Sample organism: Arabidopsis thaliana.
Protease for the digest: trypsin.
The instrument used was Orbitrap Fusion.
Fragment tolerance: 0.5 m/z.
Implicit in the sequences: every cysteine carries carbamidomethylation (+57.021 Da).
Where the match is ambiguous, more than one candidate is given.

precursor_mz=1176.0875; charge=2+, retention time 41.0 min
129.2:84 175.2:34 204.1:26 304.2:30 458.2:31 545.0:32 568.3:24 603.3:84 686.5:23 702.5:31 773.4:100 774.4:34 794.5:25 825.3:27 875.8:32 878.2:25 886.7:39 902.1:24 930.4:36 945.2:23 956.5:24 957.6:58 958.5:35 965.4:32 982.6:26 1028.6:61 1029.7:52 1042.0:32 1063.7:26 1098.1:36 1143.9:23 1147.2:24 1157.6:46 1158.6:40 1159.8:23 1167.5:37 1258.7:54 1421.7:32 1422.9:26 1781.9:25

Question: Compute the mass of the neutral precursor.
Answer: 2350.160 Da [(m/z − 1.00728) × 2].

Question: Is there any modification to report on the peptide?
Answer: No, nothing to report.

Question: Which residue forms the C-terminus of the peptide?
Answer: R, arginine.

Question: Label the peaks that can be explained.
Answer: 175.2 (y1), 304.2 (y2), 603.3 (y5), 702.5 (y6), 773.4 (y7), 886.7 (y8), 957.6 (y9), 1028.6 (y10), 1157.6 (y11), 1258.7 (y12), 1421.7 (y13), 458.2 (b4), 686.5 (b6), 930.4 (b8), 825.3 (b15^2+), 1167.5 (precursor-H2O^2+), 774.4 (y7 13C), 958.5 (y9 13C), 1158.6 (y11 13C)

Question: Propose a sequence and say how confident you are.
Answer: LKSEIDDEYTEAAIAVGLEER (99%)

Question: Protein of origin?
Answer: Acetyl-coenzyme A carboxylase carboxyl transferase subunit alpha, chloroplastic (CAC3, Q9LD43), residues 470 to 490 (shared; other genes: 1).

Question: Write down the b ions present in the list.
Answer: b4, b6, b8 and b15.